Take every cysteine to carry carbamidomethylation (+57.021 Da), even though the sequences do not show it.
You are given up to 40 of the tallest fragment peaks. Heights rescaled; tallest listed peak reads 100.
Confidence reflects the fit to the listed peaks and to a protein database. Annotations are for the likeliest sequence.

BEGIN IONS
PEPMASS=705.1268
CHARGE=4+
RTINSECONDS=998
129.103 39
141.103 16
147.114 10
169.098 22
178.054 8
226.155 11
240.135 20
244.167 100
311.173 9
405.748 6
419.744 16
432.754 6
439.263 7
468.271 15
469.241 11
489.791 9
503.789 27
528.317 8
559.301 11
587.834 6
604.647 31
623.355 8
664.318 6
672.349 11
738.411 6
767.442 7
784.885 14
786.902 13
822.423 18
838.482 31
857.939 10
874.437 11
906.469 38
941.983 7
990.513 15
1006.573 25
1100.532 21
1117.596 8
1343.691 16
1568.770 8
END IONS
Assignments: {"y1": 147.114, "y2": 244.167, "y10": 1117.596, "y10^2": 559.301, "y12": 1343.691, "y12^2": 672.349, "y15^2": 786.902, "y16^2": 822.423, "y17^2": 857.939, "y18^2": 906.469, "y18^3": 604.647, "y19^2": 941.983, "y20^2": 990.513, "b5": 528.317, "b8": 767.442, "b9": 838.482, "b9^2": 419.744, "b10^2": 468.271, "b11": 1006.573, "b11^2": 503.789, "b13^2": 587.834, "b14^2": 623.355, "y1-H2O": 129.103, "y2-H2O": 226.155, "b2-H2O": 240.135, "b3-H2O": 311.173, "PA-CO internal": 141.103, "PA internal": 169.098, "PAASAA internal": 469.241}
Match: KEAAKPAAAPAPAASAAPEPLKDSAFDPK [0.90]
Molecular formula: C126H201N33O40
Calculated mass: 2816.4709 Da
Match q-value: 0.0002
Species: Mus musculus
Measured neutral mass: 2816.478 Da

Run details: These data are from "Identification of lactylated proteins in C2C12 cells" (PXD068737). Taxonomy: Mus musculus. The sample: strain: C2C12; material: cells; treatment: lactate; dose: 50 mM; extract: anti-lactyl-lysine immunoprecipitation. The protein sample was treated with trypsin for digestion. MS/MS on Orbitrap Exploris 480, fragmentation by HCD.